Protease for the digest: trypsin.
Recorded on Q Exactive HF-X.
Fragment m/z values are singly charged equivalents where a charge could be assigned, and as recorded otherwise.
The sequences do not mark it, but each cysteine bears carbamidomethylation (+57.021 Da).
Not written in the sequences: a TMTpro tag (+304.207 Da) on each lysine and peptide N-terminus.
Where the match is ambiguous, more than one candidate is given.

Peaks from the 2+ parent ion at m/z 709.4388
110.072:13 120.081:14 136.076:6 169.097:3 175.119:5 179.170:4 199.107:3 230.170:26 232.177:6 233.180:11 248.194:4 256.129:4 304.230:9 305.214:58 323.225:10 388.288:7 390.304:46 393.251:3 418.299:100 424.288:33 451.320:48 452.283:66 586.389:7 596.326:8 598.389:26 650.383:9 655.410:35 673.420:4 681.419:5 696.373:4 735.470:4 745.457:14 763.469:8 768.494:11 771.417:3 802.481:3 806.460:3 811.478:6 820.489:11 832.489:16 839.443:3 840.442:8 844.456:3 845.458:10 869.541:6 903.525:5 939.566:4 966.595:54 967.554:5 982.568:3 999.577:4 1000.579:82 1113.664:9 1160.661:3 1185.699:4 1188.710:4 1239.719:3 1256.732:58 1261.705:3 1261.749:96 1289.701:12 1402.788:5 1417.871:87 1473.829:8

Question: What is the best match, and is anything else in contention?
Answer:
#1 FPTIGFK (prob. 99%)

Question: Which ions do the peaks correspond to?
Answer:
m/z 120.08: imm(F)
m/z 305.21: intact tag
m/z 424.29: a1
m/z 451.32: y1
m/z 452.28: b1
m/z 598.39: y2
m/z 650.38: b3
m/z 655.41: y3
m/z 735.47: a4
m/z 745.46: b4-H2O
m/z 763.47: b4
m/z 768.49: y4
m/z 802.48: b5-H2O
m/z 820.49: b5
m/z 869.54: y5
m/z 939.57: a6
m/z 966.60: y6
m/z 967.55: b6
m/z 1417.87: parent

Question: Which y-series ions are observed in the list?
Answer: y1, y2, y3, y4, y5 and y6.

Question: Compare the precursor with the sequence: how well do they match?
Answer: The m/z should be 709.4386 in theory, so the error is +0.3 ppm.